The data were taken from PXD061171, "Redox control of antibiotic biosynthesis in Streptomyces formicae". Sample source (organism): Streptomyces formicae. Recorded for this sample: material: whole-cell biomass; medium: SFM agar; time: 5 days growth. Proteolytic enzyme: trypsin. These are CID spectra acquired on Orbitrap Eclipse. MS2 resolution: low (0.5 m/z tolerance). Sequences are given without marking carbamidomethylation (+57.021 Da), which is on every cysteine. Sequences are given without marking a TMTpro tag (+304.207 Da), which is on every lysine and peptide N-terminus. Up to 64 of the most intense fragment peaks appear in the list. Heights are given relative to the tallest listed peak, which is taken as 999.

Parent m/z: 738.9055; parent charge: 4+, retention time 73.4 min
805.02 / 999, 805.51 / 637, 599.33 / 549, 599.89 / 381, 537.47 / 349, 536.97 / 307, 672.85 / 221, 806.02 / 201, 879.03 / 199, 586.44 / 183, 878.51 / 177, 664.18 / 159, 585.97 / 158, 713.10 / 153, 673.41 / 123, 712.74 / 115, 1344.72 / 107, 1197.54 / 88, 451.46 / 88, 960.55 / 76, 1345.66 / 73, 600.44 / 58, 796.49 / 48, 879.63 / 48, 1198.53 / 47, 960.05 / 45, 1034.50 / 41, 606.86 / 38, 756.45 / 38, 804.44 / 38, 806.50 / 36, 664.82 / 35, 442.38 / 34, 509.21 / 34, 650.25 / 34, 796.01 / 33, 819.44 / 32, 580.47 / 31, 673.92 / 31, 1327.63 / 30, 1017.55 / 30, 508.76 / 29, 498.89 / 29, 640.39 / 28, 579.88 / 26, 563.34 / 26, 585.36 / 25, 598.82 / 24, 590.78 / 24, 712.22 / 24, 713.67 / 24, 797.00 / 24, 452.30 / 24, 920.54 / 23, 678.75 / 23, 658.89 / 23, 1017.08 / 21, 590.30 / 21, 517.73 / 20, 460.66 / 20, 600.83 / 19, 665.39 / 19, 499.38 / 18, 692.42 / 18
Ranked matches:
1) WAEQTNYFPGQNSELKK: secure, 99%
Elemental formula: C116[13C]21H209N27[15N]6O38
Monoisotopic mass: 2951.5963 Da
Precursor mass error: -1.1 ppm
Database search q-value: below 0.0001
Source protein: Sugar ABC transporter, sugar-binding protein (KY5_1999c, A0A291Q6B2)
Position in protein: 346-362
Organism: Streptomyces formicae
Observed mass: 2951.593 Da
Labelled peaks:
| m/z | ion |
|---|---|
| 805.02 | y9(2+) |
| 599.33 | b7(2+) |
| 537.47 | y9(3+) |
| 672.85 | b8(2+) |
| 586.44 | y10(3+) |
| 878.51 | y10(2+) |
| 664.18 | y6(2+) or b8-H2O(2+) |
| 1344.72 | b8 |
| 1197.54 | b7 |
| 451.46 | y1 |
| 1345.66 | b8 iso1 |
| 1198.53 | b7 iso1 |
| 960.05 | y11(2+) |
| 1034.50 | b6 |
| 756.45 | y8(2+) |
| 819.44 | b4 |
| 452.30 | y1 iso1 |
| 920.54 | b5 |
| 1017.08 | y12(2+) |